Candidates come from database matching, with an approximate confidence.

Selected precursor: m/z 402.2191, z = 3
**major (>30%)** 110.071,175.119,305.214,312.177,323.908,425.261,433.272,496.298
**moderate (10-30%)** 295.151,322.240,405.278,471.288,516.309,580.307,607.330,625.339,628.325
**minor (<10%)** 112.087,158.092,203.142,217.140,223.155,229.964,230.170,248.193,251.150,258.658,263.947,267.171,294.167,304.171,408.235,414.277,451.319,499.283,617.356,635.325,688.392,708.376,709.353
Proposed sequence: (+304.21)-QM(+15.99)EALHR (confidence 99%)
Modifications: a TMTpro tag on the N-terminus and oxidation on M2
Explained intensity: 74%
Cleavages seen: 6 of 6
Protein's organism: Mus musculus
Labelled peaks:
y_1 175.119
y_2 312.177
y_3 425.261
y_4 496.298
y_5 625.339
b_1 433.272
b_2 580.307
b_3 709.353
y_1-NH3 158.092
y_2-H2O 294.167
y_2-NH3 295.151
y_3-NH3 408.235
y_5-H2O 607.330
y_5-H2O++ 304.171
y_6-CH4SO 708.376
b_2-CH4SO 516.309
a_1 405.278
int. LH-CO 223.155
int. LH 251.150
imm. H 110.071
imm. R-NH3 112.087
tag ion 305.214

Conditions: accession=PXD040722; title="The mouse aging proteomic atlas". Source organism: Mus musculus. Recorded for this sample: strain: C57BL/6J; genotype: wild type; mixed in run: ages 6, 15, 24 and 30 months. Peptides were generated by digestion with trypsin. Which instrument? Orbitrap Fusion Lumos.